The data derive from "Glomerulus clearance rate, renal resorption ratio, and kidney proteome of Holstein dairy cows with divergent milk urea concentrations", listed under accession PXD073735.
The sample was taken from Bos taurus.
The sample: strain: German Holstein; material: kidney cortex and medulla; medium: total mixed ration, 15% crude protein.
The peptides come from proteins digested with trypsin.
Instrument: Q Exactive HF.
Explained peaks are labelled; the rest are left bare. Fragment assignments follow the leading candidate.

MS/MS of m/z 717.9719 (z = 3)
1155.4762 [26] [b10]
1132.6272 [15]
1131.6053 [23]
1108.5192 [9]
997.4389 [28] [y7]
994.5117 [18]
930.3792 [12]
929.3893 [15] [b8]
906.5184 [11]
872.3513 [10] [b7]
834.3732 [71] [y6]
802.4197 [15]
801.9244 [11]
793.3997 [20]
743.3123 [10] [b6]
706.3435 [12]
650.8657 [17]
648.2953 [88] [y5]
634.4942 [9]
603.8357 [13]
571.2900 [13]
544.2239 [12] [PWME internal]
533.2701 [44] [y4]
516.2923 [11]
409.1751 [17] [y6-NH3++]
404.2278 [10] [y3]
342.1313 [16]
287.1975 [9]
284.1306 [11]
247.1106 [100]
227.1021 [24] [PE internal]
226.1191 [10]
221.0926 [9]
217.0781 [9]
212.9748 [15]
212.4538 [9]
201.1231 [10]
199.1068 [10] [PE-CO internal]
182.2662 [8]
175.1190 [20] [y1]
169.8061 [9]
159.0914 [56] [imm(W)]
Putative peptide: APWMEQEGPEYWDEQTR, fair, 65%; APWMEQEGPEYWDQETR, speculative, 30%
The evidence is split between these peptides.
Observed mass: 2150.894 Da